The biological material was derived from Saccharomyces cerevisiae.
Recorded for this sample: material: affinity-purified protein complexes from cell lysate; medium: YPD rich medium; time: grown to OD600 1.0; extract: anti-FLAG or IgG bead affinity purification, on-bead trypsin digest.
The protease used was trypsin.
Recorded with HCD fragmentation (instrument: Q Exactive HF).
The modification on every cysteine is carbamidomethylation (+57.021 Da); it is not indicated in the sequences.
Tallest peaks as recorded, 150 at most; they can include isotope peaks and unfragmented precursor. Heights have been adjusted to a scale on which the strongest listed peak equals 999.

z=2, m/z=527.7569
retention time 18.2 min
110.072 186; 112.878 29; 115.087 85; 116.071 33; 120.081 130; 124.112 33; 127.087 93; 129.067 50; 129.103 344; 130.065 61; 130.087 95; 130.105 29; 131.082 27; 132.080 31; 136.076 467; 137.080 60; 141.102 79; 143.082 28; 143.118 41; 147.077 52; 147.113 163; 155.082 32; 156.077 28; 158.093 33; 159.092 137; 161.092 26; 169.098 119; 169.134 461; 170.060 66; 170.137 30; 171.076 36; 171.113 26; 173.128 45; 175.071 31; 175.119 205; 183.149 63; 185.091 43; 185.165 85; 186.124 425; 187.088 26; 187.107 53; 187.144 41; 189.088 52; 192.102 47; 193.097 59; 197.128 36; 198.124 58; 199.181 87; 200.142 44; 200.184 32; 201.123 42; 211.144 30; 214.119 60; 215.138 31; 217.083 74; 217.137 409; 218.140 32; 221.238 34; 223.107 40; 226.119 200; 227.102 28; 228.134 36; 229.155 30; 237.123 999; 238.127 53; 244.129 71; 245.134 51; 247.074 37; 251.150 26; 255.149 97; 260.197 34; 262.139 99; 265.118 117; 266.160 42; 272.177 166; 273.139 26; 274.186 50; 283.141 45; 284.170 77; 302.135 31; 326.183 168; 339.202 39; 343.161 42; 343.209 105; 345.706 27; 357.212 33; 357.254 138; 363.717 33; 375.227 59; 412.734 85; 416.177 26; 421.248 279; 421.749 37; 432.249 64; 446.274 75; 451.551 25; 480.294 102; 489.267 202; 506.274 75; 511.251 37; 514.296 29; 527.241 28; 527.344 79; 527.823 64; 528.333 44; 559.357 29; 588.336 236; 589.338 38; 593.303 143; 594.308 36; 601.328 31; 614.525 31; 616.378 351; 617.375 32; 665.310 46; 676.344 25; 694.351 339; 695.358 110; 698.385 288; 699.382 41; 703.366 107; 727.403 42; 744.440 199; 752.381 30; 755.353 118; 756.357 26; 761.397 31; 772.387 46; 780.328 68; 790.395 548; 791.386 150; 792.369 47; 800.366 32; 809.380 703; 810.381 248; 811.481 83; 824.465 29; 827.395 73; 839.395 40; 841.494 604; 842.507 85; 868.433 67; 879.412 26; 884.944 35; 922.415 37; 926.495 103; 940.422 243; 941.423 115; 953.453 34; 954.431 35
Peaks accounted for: 147.11: y1+ +K, 262.14: y2+ +D, 375.23: y3+ +L, 432.25: y4+ +G, 489.27: y5+ +G, 588.34: y6+ +V, 703.37: y7+ +D, 790.40: y8+ +S, 953.45: y9+ +Y, 265.12: b2+ +TY, 129.10: y1-H2O+, 130.09: y1-NH3+, 244.13: y2-H2O+, 357.21: y3-H2O+, 772.39: y8-H2O+, 237.12: a2+, 214.12: VGG internal, 228.13: GGL internal, 302.14: SDV internal, 343.16: GGLD internal, 136.08: imm Y, 130.11: y1-H2O+ isotope, 137.08: imm Y isotope, 238.13: a2+ isotope, 589.34: y6+ isotope
Peptide: TYSDVGGLDK (confident, 99%)
Molecular formula: C45H71N11O18 | Theoretical neutral mass: 1053.4979 Da | Mass error: +1.3 ppm | Intensity explained: 26% | Protein: 26S proteasome regulatory subunit 6A (RPT5, P33297) | Location: 179-188 | Organism: Saccharomyces cerevisiae | Cleavage: one end was not made by the enzyme | Order taken from the database: none